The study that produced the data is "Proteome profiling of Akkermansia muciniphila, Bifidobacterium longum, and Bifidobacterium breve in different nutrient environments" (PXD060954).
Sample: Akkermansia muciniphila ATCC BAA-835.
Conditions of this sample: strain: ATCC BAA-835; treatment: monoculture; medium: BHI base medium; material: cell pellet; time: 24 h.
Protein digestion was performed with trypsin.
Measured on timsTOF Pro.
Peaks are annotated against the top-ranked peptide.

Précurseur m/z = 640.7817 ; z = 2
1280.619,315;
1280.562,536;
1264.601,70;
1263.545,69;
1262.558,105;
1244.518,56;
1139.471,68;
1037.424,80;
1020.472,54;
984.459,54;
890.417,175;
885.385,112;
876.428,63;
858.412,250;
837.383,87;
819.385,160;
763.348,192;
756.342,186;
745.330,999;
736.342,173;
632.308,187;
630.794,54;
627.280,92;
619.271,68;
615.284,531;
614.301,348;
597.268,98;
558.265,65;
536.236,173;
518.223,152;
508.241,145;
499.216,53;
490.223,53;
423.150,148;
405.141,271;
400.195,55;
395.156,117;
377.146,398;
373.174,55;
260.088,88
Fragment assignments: 260.088 [b3]; 373.174 [y8^2+]; 395.156 [a4]; 400.195 [y4-NH3]; 405.141 [b4-H2O]; 423.150 [b4]; 508.241 [a5]; 518.223 [b5-H2O]; 536.236 [b5]; 597.268 [y7-NH3]; 614.301 [y7]; 745.330 [y8]; 858.412 [y9]; 1280.562 [parent]
ID: GDSYIMGS[Dehydrated]AANGR
Chance of being right: 35%
Competing matches: none of these (prob. 65%)
Precursor neutral mass: 1279.549 Da